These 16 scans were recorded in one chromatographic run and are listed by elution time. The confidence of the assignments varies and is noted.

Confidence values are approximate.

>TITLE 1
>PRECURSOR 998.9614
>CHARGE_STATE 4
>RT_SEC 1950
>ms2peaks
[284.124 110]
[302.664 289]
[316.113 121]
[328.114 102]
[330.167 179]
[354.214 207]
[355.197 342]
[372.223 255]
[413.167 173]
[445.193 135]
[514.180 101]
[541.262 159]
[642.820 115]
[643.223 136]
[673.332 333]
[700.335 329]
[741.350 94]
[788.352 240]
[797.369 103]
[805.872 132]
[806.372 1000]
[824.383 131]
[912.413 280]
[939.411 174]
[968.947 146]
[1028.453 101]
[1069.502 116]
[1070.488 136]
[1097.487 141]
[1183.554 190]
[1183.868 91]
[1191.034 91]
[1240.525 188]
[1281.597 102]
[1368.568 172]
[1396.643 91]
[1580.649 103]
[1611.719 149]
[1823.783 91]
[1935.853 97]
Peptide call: TIDDPDAEKPKDWVDEAEIPDPDDRKPDDWDQPK at M+2
Estimated probability: 90%
Observed mass: 3991.816 Da (M+2 peak) | Order not shown by the fragments: T1-D3, P5-V14, D15-E18, P20-D21, P22-D23, R25-D28, W30-D31, Q32-K34
Fragment assignments: internal-PDA = 284.124; internal-DAE = 316.113; internal-DDP = 328.114; b3 = 330.167; y3-H2O = 354.214; y3-NH3 = 355.197; y3 = 372.223; internal-PDAE = 413.167; b4 = 445.193; internal-PDAEK = 541.262; y10 2+ = 642.820; y5 = 673.332; y11 2+ = 700.335; y6 = 788.352; b14-NH3 2+ = 797.369; y13 2+ = 806.372; y15 2+ = 912.413; y16 2+ = 968.947; y20 2+ = 1191.034; y13 = 1611.719

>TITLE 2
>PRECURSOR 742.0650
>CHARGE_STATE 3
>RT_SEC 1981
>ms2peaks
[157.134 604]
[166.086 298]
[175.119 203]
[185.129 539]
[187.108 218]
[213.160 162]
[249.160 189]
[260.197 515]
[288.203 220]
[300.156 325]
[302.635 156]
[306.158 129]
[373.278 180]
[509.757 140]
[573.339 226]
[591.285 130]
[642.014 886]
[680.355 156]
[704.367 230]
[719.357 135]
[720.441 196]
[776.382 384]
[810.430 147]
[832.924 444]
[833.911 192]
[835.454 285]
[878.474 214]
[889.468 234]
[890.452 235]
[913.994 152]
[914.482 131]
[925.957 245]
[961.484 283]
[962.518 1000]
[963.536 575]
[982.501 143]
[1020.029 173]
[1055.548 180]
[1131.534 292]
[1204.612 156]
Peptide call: IADPAHREQLEKDAFEILK at M+1
Estimated probability: 99%
Protein match: Acetyl coenzyme A hydrolase transferase (EmuJ_001087900, A0A068YM40) | Observed mass: 2223.173 Da (M+1 peak) | Order not shown by the fragments: H6-E8, L10-K12, D13-E16, L18-K19
Fragment assignments: a2 = 157.134; b2 = 185.129; y2 = 260.197; b3 = 300.156; internal-PAH = 306.158; y3 = 373.278; b9 2+ = 509.757; y16 3+ = 642.014; y17 3+ = 680.355; internal-PAHREQ = 719.357; y7 = 835.454; y14 2+ = 878.474; b8 = 890.452; y15 2+ = 913.994; b16 2+ = 925.957; y16 2+ = 962.518; b17 2+ = 982.501; y17 2+ = 1020.029; y18 2+ = 1055.548

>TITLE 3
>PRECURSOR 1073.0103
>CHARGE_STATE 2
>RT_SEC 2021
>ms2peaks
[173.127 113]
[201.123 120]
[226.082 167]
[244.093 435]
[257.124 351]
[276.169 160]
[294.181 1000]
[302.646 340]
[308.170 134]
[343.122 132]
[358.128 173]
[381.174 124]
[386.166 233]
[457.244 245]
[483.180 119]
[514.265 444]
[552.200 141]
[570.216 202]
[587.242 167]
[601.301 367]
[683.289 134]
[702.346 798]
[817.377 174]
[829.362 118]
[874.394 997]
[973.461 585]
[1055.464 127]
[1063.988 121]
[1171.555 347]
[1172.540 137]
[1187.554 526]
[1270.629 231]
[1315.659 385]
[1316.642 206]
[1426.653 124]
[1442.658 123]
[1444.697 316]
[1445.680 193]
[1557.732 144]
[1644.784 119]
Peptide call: AANENSLEKDVVGDTSGYFK at M+1
Estimated probability: 99%
Protein match: Annexin (EmuJ_000041200, A0A087VWP5) | Observed mass: 2144.006 Da (M+1 peak) | Order not shown by the fragments: A1-N3, N5-S6, D10-V11, F19-K20
Fragment assignments: internal-SL-CO = 173.127; internal-SL = 201.123; internal-NE-H2O = 226.082; internal-NE = 244.093; b3 = 257.124; y2-H2O = 276.169; y2 = 294.181; b4 = 386.166; y3 = 457.244; b5-NH3 = 483.180; y4 = 514.265; b6-NH3 = 570.216; b6 = 587.242; y5 = 601.301; y6 = 702.346; y7 = 817.377; b8 = 829.362; y8 = 874.394; y9 = 973.461; b10-NH3 = 1055.464; precursor-NH3 2+ = 1063.988; b11 = 1171.555; y11 = 1187.554; b12 = 1270.629; y12 = 1315.659; y13 = 1444.697

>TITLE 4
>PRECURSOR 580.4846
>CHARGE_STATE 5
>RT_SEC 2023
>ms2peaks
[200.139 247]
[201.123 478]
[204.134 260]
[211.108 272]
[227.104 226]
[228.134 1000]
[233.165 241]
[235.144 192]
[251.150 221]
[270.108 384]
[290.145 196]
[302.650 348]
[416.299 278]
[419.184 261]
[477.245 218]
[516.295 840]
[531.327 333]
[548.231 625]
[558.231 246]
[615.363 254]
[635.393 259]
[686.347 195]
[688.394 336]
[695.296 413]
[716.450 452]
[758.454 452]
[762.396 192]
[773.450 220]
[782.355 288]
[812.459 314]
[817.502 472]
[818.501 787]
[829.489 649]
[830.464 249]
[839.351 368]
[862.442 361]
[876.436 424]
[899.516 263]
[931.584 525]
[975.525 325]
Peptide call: C[Carbamidomethyl]KPGDFGPELHPETGMESVANIDKLR at M+1
Estimated probability: 60%
Observed mass: 2897.387 Da (M+1 peak)
Fragment assignments: y3-NH3 2+ = 200.139; y3 = 416.299; y4 = 531.327; b5 = 558.231; y6 = 758.454; y7-NH3 = 812.459; y7 = 829.489

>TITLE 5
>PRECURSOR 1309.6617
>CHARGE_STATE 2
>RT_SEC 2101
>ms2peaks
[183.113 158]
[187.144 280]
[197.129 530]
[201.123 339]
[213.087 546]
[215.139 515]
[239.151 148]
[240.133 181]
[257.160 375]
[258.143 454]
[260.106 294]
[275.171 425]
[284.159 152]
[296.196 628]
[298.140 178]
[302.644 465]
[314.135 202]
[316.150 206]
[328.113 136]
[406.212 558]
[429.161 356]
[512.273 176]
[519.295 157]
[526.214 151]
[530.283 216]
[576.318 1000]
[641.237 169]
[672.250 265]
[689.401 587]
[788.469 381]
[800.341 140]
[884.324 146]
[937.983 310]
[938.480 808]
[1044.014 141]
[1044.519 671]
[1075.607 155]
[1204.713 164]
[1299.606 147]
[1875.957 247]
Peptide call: ITVTDPDPTDDQDKSTVVIGLMQK at M+2
Estimated probability: 85%
Protein match: Calpain (EmuJ_000719700, A0A068YBR8) | Observed mass: 2617.309 Da (M+2 peak) | Order not shown by the fragments: I1-T2, V3-D5, P6-D7, P8-V17, Q23-K24
Fragment assignments: internal-TV-H2O = 183.113; a2 = 187.144; b2-H2O = 197.129; internal-TV = 201.123; internal-DP = 213.087; b2 = 215.139; y2-H2O = 257.160; y2-NH3 = 258.143; internal-MQ = 260.106; y2 = 275.171; b3-H2O = 296.196; internal-VTD-H2O = 298.140; internal-TDP = 314.135; internal-VTD = 316.150; internal-DPD = 328.113; y3 = 406.212; internal-TDPD = 429.161; b5-H2O = 512.273; y4 = 519.295; internal-PDPTD = 526.214; b5 = 530.283; y5 = 576.318; internal-PDPTDD = 641.237; internal-PTDDQD = 672.250; y6 = 689.401; y7 = 788.469; y17 2+ = 937.983; y17 2+ 13C = 938.480; y19 2+ = 1044.014; y19 2+ 13C = 1044.519

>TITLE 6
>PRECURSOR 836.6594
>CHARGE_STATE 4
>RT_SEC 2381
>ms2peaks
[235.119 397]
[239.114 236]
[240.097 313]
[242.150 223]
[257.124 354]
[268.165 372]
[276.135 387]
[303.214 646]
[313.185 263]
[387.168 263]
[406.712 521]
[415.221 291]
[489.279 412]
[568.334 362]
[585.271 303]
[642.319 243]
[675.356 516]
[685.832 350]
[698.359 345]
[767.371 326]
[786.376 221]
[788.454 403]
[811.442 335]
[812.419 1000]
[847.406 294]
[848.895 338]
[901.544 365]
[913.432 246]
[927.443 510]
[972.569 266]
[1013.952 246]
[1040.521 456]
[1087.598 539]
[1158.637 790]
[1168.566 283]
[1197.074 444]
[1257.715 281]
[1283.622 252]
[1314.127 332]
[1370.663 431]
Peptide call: ALQQFQPHGPLVNSEYYSGWLDHWGEKR at M+1
Estimated probability: 98%
Protein match: Beta-galactosidase (EmuJ_000741700, A0A068Y5S4) | Observed mass: 3342.608 Da (M+1 peak) | Order not shown by the fragments: A1-Q3, Q4-Q6, P7-H8, P10-V12, N13-S14, G19-W20, G25-E26, K27-R28
Fragment assignments: internal-PH = 235.119; internal-LQ = 242.150; internal-QQ = 257.124; internal-GPL = 268.165; internal-QF = 276.135; y2 = 303.214; b3 = 313.185; y6 2+ = 406.712; y4 = 489.279; y10 2+ = 642.319; y5 = 675.356; y11 2+ = 685.832; b6-H2O = 698.359; y12 2+ = 767.371; y6 = 812.419; y13 2+ = 848.895; y14 2+ = 913.432; y7 = 927.443; y16 2+ = 1013.952; y8 = 1040.521; y19 2+ = 1168.566; y20 2+ = 1197.074; y10 = 1283.622; y22 2+ = 1314.127; y11 = 1370.663

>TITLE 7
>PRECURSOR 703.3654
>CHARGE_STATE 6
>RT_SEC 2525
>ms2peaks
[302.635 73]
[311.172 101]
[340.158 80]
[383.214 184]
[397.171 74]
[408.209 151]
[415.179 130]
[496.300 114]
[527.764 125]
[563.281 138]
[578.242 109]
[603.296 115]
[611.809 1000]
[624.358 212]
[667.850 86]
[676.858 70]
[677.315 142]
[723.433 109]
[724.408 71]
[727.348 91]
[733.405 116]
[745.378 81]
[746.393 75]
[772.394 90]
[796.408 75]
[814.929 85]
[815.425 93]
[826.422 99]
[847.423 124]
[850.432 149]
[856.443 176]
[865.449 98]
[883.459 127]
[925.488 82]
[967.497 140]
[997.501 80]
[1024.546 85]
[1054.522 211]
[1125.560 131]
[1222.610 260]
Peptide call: LVDKEVITHDTTLYTFGLPSTEYVLGVPAGNC[Carbamidomethyl]VQLHAR at M+1
Estimated probability: 90%
Protein match: NADH cytochrome b5 reductase 3 (EmuJ_000865900, A0A068YCN9) | Observed mass: 4214.149 Da (M+1 peak) | Order not shown by the fragments: L1-T12, F16-G17, L18-V24, L25-V27, H36-R38
Fragment assignments: y3 = 383.214; y11 3+ = 408.209; internal-PSTE = 415.179; y4 = 496.300; y9 2+ = 527.764; y10 2+ = 563.281; internal-PSTEY = 578.242; y11-NH3 2+ = 603.296; y11 2+ = 611.809; y5 = 624.358; b12-H2O 2+ = 667.850; b12 2+ = 676.858; internal-PSTEYV = 677.315; y6 = 723.433; b13 2+ = 733.405; y14 2+ = 746.393; b14 2+ = 814.929; b14 2+ 13C = 815.425; b15-H2O 2+ = 856.443; b15 2+ = 865.449; y7 = 883.459; b17 2+ = 967.497; y8 = 997.501; y9 = 1054.522; y10 = 1125.560; y11 = 1222.610

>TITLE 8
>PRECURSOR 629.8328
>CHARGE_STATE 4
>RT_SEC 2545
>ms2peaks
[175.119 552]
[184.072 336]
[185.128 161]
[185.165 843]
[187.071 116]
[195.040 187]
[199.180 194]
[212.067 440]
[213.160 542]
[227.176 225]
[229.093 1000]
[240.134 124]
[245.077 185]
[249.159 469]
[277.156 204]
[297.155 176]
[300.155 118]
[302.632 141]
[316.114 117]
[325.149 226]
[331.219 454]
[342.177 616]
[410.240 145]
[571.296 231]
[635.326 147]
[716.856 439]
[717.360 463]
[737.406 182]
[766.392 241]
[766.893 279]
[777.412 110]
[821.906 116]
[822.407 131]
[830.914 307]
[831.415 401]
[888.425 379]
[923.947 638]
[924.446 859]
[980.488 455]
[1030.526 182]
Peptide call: NNLLVLADEVYQHNIYAPDRR at M+3
Estimated probability: 99%
Protein match: alanine transaminase (EmuJ_000475400, A0A068Y5S3) | Observed mass: 2515.302 Da (M+3 peak) | Order not shown by the fragments: L4-V5, H13-D19
Fragment assignments: y1 = 175.119; internal-LA = 185.128; internal-LV-CO = 185.165; internal-AD = 187.071; internal-LL-CO = 199.180; b2-NH3 = 212.067; internal-LV = 213.160; internal-LL = 227.176; b2 = 229.093; internal-DE = 245.077; internal-IY-CO = 249.159; internal-IY = 277.156; internal-LAD = 300.155; internal-ADE = 316.114; b3-NH3 = 325.149; y2 = 331.219; b3 = 342.177; y9 2+ = 571.296; y10 2+ = 635.326; y11 2+ = 716.856; y11 2+ 13C = 717.360; y12 2+ = 766.392; y12 2+ 13C = 766.893; y13-H2O 2+ = 821.906; y13-NH3 2+ = 822.407; y13 2+ = 830.914; y13 2+ 13C = 831.415; y14 2+ = 888.425; y15 2+ = 923.947; y15 2+ 13C = 924.446; y16 2+ = 980.488

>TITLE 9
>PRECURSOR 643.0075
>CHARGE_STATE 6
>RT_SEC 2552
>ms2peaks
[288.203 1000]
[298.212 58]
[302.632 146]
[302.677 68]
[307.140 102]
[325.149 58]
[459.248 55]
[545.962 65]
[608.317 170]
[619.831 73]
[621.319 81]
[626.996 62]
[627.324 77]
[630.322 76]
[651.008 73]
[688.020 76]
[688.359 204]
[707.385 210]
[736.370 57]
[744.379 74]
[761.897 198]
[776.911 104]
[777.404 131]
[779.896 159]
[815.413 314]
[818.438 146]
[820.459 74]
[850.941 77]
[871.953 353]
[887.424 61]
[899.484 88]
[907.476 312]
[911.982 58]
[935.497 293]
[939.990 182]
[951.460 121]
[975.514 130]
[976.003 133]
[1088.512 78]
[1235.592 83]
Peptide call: LNSHGVVLDPGSTVLGVEQAGWLFHSAVHSTRPDIR at M+1
Estimated probability: 90%
Protein match: Adducin related protein (EmuJ_000830600, A0A068YEQ8) | Observed mass: 3852.001 Da (M+1 peak) | Order not shown by the fragments: L1-V6, P10-V17, E18-Q19, G21-W22, S26-D34, I35-R36
Fragment assignments: y2 = 288.203; y12 3+ = 459.248; y14 3+ = 545.962; b6 = 608.317; y11 2+ = 619.831; y16 3+ = 626.996; y16 3+ 13C = 627.324; b13-H2O 2+ = 630.322; y12 2+ = 688.359; b7 = 707.385; y19 3+ = 736.370; y13 2+ = 761.897; y14 2+ = 818.438; b8 = 820.459; b9 = 935.497; y16 2+ = 939.990; y17 2+ = 975.514

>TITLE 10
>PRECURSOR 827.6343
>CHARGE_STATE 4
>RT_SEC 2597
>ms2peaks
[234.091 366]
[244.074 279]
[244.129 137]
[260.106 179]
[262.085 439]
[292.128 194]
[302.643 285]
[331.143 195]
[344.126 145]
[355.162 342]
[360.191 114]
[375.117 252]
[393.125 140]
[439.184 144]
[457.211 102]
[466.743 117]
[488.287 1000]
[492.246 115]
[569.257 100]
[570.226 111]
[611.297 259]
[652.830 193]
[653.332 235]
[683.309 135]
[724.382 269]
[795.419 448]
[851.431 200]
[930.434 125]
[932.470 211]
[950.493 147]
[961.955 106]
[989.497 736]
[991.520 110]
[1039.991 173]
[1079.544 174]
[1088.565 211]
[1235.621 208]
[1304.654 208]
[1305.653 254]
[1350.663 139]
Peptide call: C[Carbamidomethyl]TMQAVFDKFGVDNNTQDFVGHAIC[Carbamidomethyl]LYR at M+1
Estimated probability: 90%
Protein match: Rab GDP dissociation inhibitor (EmuJ_000767200, A0A068YD19) | Observed mass: 3306.508 Da (M+1 peak) | Order not shown by the fragments: C1-T2, Q4-F10, G11-Q17, D18-F19, C25-R28
Fragment assignments: a2 = 234.091; b2-H2O = 244.074; internal-DK = 244.129; internal-MQ = 260.106; b2 = 262.085; internal-MQA = 331.143; b3-H2O = 375.117; b3 = 393.125; y7 2+ = 466.743; y4 = 611.297; y5 = 724.382; y6 = 795.419; y7 = 932.470; y8 = 989.497; y18 2+ = 1039.991; y9 = 1088.565; y11 = 1350.663

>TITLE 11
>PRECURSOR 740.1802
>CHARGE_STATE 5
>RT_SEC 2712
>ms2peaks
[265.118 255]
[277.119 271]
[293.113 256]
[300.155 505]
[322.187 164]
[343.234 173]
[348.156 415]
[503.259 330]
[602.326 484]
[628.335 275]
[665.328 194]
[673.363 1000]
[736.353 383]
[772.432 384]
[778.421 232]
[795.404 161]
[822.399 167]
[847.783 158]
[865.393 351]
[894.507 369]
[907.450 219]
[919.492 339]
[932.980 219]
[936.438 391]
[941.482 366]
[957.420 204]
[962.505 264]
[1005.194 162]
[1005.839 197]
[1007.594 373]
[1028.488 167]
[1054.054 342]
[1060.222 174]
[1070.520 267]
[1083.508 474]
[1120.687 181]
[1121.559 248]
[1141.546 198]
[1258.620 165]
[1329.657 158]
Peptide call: VAEFAYEEDVAHLIPKPENLVAHIQDQMYVPK at M+3
Estimated probability: 90%
Protein match: Malic enzyme (A0A068Y2R7) | Observed mass: 3695.865 Da (M+3 peak) | Order not shown by the fragments: V1-E3, F4-Y6, E7-V10, A11-H12, P15-K16, P17-V21, I24-Y29, V30-K32
Fragment assignments: b3 = 300.155; internal-AHL = 322.187; y3 = 343.234; internal-AEF = 348.156; y11 2+ = 665.328; y20 3+ = 778.421; y22 3+ = 847.783; y16-NH3 2+ = 932.980; y16 2+ = 941.482; y26 3+ = 1005.194; y18 2+ = 1054.054; y9 = 1121.559; y10 = 1258.620; y11 = 1329.657

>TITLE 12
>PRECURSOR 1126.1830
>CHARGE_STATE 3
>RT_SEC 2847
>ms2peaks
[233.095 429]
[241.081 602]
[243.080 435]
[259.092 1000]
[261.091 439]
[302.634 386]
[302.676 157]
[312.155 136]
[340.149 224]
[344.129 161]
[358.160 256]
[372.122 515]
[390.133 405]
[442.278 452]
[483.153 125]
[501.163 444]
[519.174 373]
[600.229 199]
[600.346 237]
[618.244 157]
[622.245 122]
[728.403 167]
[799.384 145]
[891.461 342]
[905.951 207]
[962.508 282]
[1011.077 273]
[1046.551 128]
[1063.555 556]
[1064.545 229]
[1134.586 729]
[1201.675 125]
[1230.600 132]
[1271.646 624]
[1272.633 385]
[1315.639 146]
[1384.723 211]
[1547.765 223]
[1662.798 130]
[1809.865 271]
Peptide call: EMEEVESN[Deamidated]YQEVVFDYLHATAYQGTPLGR
Estimated probability: 70%
Other possibilities: EMEEVESNYQ[Deamidated]EVVFDYLHATAYQGTPLGR [15%]
Protein match: Mitochondrial-processing peptidase subunit beta (EmuJ_000113700, A0A087VZ00) | Observed mass: 3375.527 Da
Fragment assignments, assuming the first: a2 = 233.095; internal-EE-H2O = 241.081; b2-H2O = 243.080; internal-EE = 259.092; b2 = 261.091; internal-EEV-H2O = 340.149; internal-EEV = 358.160; b3-H2O = 372.122; b3 = 390.133; y4 = 442.278; b4-H2O = 501.163; b4 = 519.174; b5-H2O = 600.229; y6 = 600.346; b5 = 618.244; y7 = 728.403; y8 = 891.461; y9 = 962.508; y10 = 1063.555; y11 = 1134.586; y12 = 1271.646; y23 2+ = 1315.639; y13 = 1384.723; y15 = 1662.798; y16 = 1809.865

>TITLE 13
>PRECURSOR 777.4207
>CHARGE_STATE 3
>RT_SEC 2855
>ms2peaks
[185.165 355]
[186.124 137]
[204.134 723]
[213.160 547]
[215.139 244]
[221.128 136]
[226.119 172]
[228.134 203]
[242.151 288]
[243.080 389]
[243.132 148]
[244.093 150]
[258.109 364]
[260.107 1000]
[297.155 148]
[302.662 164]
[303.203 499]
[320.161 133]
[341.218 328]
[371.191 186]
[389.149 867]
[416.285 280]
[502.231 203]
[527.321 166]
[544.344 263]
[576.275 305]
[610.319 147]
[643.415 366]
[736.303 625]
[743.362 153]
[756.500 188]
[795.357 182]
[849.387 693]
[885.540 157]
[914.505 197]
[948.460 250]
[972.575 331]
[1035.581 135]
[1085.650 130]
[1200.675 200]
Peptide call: MQEILQEEKDLSEIVQLVGK at M+1
Estimated probability: 90%
Protein match: H(+)-transporting two-sector ATPase (EmuJ_000183100, A0A087W0E8) | Observed mass: 2329.240 Da (M+1 peak) | Order not shown by the fragments: M1-Q2, L5-Q6, E7-K9, G19-K20
Fragment assignments: internal-IV-CO = 185.165; y2-H2O = 186.124; y2 = 204.134; internal-IV = 213.160; internal-EI-CO = 215.139; internal-VQ = 228.134; internal-LQ = 242.151; b2-NH3 = 243.080; internal-EI = 243.132; internal-QE = 258.109; b2 = 260.107; y3 = 303.203; internal-IVQ = 341.218; internal-QEI = 371.191; b3 = 389.149; y4 = 416.285; b4 = 502.231; y5-NH3 = 527.321; y5 = 544.344; y6 = 643.415; b6 = 743.362; y7 = 756.500; y8 = 885.540; y16 2+ = 914.505; b16-H2O 2+ = 948.460; y9 = 972.575; y18 2+ = 1035.581; y10 = 1085.650; y11 = 1200.675

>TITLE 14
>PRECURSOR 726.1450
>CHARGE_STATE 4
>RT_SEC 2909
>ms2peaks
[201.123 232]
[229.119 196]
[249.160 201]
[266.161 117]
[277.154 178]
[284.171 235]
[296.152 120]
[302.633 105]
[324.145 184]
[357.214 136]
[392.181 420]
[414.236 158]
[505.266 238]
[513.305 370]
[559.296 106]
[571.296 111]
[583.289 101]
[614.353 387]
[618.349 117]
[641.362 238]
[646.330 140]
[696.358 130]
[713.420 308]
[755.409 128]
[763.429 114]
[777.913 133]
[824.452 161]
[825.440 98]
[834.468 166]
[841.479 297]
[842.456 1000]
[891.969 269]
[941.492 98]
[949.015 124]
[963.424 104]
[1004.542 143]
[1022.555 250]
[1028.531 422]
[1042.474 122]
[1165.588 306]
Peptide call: SIKDLGVQYLDLYLIHWPVSFQHK at M+2
Estimated probability: 99%
Protein match: Aldo keto reductase family 1 member B4 (EmuJ_000156400, A0A087VZW9) | Observed mass: 2900.551 Da (M+2 peak) | Order not shown by the fragments: S1-I2, K3-G6, D11-L12, Y13-I15, P18-V19, F21-Q22, H23-K24
Fragment assignments: b2 = 201.123; internal-DL = 229.119; internal-YL-CO = 249.160; y2-H2O = 266.161; internal-YL = 277.154; y2 = 284.171; internal-HW-CO = 296.152; internal-HW = 324.145; b7 2+ = 357.214; internal-YLD = 392.181; internal-KDLG = 414.236; internal-YLDL = 505.266; y4 = 559.296; b6 = 614.353; y5 = 646.330; b7 = 713.420; y12 2+ = 777.913; b8-NH3 = 824.452; b8 = 841.479; y7 = 842.456; y14 2+ = 891.969; b9 = 1004.542; y8 = 1028.531; y9 = 1165.588

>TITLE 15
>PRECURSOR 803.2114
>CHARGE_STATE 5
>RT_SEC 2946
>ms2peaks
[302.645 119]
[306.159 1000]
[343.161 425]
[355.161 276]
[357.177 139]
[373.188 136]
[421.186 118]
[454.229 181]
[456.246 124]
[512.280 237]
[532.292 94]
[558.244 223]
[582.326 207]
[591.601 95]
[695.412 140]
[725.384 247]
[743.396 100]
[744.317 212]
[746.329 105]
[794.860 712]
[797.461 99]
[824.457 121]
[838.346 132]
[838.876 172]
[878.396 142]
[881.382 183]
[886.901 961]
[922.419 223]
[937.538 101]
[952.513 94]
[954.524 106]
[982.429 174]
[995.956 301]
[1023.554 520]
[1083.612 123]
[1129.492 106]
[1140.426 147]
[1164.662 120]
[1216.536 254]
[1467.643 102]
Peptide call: VDQLSSILNIELKPEQVIFAPSPFQSFTHWHDMR at M+2
Estimated probability: 85%
Other possibilities: VDQLSSILNIELKPEQ[Deamidated]VIFAPSPFQSFTHWHDMR at M+1 [5%]; VDQLSSILN[Deamidated]IELKPEQVIFAPSPFQSFTHWHDMR at M+1 [5%]
Protein match: Cat eye syndrome critical region protein 5 (EmuJ_000771600, A0A068YD55) | Observed mass: 4011.021 Da (M+2 peak) | Order not shown by the fragments: V1-Q3, S5-I7, L8-I10, E11-I18, P21-S22, F24-Q25, M33-R34
Fragment assignments, assuming the first: y2 = 306.159; b3 = 343.161; internal-PEQ = 355.161; internal-DQL = 357.177; internal-PFQ = 373.188; y3 = 421.186; internal-PEQV = 454.229; b4 = 456.246; y4 = 558.244; y14 3+ = 591.601; b7-H2O = 725.384; b7 = 743.396; y5 = 744.317; y11 2+ = 746.329; y12 2+ = 794.860; y14-NH3 2+ = 878.396; y6 = 881.382; y14 2+ = 886.901; y15 2+ = 922.419; b9-H2O = 952.513; y7 = 982.429; y16 2+ = 995.956; b10 = 1083.612; y8 = 1129.492; y9 = 1216.536

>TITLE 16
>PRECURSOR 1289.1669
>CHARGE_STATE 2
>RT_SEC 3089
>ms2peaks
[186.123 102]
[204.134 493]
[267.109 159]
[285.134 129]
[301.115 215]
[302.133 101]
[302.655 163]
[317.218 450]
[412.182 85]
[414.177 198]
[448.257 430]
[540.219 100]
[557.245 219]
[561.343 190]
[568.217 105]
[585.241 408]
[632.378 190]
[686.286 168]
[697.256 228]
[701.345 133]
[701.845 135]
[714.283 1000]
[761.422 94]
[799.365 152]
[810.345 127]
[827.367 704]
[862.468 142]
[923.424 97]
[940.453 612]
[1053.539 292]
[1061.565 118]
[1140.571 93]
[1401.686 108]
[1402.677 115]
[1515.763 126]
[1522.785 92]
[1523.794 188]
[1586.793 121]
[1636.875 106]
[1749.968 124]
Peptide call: NGEFHEILLSN[Deamidated]FLAQTEALMLGK at M+1
Estimated probability: 55%
Other possibilities: NGEFHEILLSNFLAQTEALMLGK at M+2 [35%]
Protein match: Glucose-6-phosphate isomerase (PGI, A7LKP5) | Observed mass: 2576.319 Da (M+1 peak)
Fragment assignments, assuming the first: y2-H2O = 186.123; y2 = 204.134; internal-HE = 267.109; internal-FH = 285.134; b3 = 301.115; internal-TEA = 302.133; y3 = 317.218; internal-EFH = 414.177; y4 = 448.257; a5 = 557.245; y5 = 561.343; b5-NH3 = 568.217; b5 = 585.241; y6 = 632.378; a6 = 686.286; b6-NH3 = 697.256; b12 2+ = 701.845; b6 = 714.283; y7 = 761.422; b7-NH3 = 810.345; b7 = 827.367; y8 = 862.468; b8-NH3 = 923.424; b8 = 940.453; b9 = 1053.539; y10 = 1061.565; b10 = 1140.571; b12 = 1402.677; b13 = 1515.763; y14 = 1523.794; b14 = 1586.793; y15 = 1636.875; y16 = 1749.968

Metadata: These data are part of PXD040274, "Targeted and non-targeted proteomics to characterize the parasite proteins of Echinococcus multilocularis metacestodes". The material is from Echinococcus multilocularis. Sample details: material: metacestode vesicle tissue; method: nanoLC C18, Q Exactive, data-dependent label-free. Digestion enzyme: trypsin. For these spectra the fragmentation method was HCD.